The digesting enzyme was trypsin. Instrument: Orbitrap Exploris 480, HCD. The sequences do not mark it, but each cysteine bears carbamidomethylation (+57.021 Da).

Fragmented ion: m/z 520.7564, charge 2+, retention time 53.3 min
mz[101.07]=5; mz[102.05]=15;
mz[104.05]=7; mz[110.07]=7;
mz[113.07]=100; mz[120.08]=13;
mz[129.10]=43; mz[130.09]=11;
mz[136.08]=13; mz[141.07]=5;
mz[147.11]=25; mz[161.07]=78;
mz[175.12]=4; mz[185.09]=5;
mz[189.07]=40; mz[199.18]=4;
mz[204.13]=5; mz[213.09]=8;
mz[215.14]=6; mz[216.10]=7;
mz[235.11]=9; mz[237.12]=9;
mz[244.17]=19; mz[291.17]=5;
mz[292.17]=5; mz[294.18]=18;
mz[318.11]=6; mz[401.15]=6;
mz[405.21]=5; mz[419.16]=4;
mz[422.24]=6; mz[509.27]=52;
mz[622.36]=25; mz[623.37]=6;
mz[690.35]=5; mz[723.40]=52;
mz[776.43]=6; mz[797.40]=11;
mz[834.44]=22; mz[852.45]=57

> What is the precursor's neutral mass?
1039.498 Da, from (m/z − 1.00728) × 2.

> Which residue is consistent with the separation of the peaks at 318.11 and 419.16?
Measured gap 101.05 versus residue mass 101.05: a match to threonine (T).

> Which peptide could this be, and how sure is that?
{"GMETISQFK": "99%"}

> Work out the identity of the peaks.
{"101.07": "immonium Q", "102.05": "immonium E", "104.05": "immonium M", "120.08": "immonium F", "129.10": "y1-H2O", "130.09": "y1-NH3", "147.11": "y1", "161.07": "a2", "189.07": "b2", "215.14": "int TI", "216.10": "int SQ", "294.18": "y2", "318.11": "b3", "401.15": "b4-H2O", "405.21": "y3-NH3", "419.16": "b4", "422.24": "y3", "509.27": "y4", "622.36": "y5", "723.40": "y6", "834.44": "y7-H2O", "852.45": "y7"}

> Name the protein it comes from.
dihydrouracil dehydrogenase (NAD(+)) (EAJ06_13010, A0A4Q5HCL7, Bacteroides intestinalis), residues 290 to 298; it is shared, with other genes numbering 1.

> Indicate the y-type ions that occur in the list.
y1, y2, y3, y4, y5, y6 and y7.